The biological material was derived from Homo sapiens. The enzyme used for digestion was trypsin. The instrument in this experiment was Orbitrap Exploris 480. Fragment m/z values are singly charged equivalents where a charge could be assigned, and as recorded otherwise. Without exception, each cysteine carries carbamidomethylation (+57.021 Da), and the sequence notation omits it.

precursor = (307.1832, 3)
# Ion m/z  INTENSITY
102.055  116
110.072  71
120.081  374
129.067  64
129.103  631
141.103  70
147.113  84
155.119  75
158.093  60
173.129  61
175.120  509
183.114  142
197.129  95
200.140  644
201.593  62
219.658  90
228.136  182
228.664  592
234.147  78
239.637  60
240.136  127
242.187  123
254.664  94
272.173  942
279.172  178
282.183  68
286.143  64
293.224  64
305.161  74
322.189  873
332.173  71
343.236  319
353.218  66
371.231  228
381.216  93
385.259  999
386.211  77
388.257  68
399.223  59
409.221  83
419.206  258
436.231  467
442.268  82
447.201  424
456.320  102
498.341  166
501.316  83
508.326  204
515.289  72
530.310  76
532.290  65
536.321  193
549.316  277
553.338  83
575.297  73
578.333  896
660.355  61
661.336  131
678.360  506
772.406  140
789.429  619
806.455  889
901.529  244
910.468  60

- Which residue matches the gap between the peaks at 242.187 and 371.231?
  The spacing of 129.044 matches glutamate (E), whose residue mass is 129.043.

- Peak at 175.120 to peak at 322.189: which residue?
  Here the gap is 147.069, a match for phenylalanine (F) with its residue mass of 147.068.

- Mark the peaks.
  y1 = 175.120; y2 = 322.189; y3 = 436.231; y4 = 549.316; y5 = 678.360; y6 = 806.455; b2 = 242.187; b3 = 371.231; y1-NH3 = 158.093; y2-NH3 = 305.161; y3-NH3 = 419.206; y4-NH3 = 532.290; y5-H2O = 660.355; y5-NH3 = 661.336; y6-NH3 = 789.429; b3-H2O = 353.218; b4-NH3(2+) = 234.147; a3 = 343.236; internal-IN-CO = 200.140; internal-IN = 228.136; immonium E = 102.055; immonium F = 120.081

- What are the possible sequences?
  * LKEINFR	very high, 99%